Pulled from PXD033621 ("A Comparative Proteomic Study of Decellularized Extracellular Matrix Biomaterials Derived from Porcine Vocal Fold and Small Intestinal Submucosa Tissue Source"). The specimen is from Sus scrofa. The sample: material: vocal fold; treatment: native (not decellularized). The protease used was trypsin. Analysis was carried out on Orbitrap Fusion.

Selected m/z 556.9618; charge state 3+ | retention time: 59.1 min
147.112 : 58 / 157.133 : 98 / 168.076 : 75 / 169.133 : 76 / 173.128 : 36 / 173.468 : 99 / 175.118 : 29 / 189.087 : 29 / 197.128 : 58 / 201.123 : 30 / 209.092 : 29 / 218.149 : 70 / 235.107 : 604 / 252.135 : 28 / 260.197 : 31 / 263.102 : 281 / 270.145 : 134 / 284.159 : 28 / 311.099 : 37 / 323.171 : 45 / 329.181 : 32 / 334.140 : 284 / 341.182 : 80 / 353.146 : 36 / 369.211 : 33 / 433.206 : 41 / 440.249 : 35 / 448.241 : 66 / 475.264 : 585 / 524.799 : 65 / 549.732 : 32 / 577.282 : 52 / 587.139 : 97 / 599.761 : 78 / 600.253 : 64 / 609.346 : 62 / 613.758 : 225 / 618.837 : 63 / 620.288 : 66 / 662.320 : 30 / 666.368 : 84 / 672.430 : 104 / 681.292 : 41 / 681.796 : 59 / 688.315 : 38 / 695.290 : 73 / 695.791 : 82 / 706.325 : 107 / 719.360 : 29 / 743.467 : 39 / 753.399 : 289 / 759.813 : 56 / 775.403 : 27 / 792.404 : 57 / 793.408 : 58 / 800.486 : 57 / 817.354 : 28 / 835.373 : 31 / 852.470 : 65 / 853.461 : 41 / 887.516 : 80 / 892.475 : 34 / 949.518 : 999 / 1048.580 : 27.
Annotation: y1 (175.118), y5 (609.346), y6 (666.368), y7 (753.399), y8 (852.470), y9 (949.518), y9 2+ (475.264), y10 (1048.580), y10 2+ (524.799), y12 2+ (618.837), b2 (263.102), b3 (334.140), b4 (433.206), a2 (235.107), int. VP-CO (169.133), int. TV-CO (173.128), int. ST (189.087), int. VP (197.128), int. TV (201.123), int. PVS (284.159), int. PVSG (341.182)
Best match: DFAVSTVPVSGPSHLR
Estimated probability: 0.99
Chemical formula: C74H117N21O23 | Theoretical neutral mass: 1667.8631 Da | Precursor mass error: +0.3 ppm | Bonds covered: 10 of 15 | Order not fixed by the main ion series: D1-F2, S5-T6, P12-L15